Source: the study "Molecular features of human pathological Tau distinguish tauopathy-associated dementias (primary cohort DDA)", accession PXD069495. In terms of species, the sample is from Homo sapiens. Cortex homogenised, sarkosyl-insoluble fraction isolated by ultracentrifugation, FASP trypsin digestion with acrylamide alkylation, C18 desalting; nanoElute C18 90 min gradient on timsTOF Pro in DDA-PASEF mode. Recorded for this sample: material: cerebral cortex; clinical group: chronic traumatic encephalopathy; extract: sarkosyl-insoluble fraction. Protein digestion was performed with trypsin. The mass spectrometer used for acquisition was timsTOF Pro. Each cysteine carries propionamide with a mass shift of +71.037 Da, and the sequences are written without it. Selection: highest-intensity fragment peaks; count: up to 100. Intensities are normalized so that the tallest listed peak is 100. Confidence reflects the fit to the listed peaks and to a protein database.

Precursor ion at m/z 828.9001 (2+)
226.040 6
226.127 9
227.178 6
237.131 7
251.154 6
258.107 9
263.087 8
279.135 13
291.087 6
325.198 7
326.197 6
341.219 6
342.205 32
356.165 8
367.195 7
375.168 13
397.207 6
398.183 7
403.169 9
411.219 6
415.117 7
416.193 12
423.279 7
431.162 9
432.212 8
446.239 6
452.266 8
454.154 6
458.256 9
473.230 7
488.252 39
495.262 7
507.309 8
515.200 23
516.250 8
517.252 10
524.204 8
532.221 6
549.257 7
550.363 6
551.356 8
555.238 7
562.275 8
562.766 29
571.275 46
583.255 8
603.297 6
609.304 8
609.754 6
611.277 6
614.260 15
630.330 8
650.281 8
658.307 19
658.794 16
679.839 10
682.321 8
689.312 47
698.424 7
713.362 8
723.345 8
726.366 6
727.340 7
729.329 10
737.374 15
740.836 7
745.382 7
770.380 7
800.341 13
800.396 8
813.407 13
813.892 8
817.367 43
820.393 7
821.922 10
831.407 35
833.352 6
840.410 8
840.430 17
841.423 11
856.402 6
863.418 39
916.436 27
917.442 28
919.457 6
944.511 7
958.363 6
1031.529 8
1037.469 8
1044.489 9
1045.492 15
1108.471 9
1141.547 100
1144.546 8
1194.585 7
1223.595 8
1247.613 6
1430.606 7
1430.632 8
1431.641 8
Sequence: LLDCPQVQCVHPY
How sure: almost certain, 99%
Mods: only the fixed ones
Calculated mass: 1655.7800 Da
Precursor mass error: +3.4 ppm
Backbone bonds with an ion: 9 of 12
Source protein: Ephexin-1 (NGEF, Q8N5V2)
Residues: 611-623
Species: Homo sapiens
Observed mass: 1655.786 Da
Residues the ladder does not order: C9-V10, P12-Y13
Ion assignments: 1141.55 [y9]; 689.31 [y5]; 571.28 [y9++]; 817.37 [y6]; 488.25 [a4]; 342.21 [b3]; 562.77 [y9-NH3++]; 917.44 [y7 isotope]; 916.44 [y7]; 658.31 [y10++]; 840.43 [b7]; 279.14 [y2]; 800.34 [y6-NH3]; 416.19 [y3]; 1044.49 [y8]; 723.35 [b6-H2O]; 1431.64 [y11 isotope]; 516.25 [b4]; 1223.60 [b10-H2O]; 1430.63 [y11]; 398.18 [y3-H2O]; 820.39 [precursor-NH3++]; 726.37 [int. PQVQCV]; 227.18 [b2]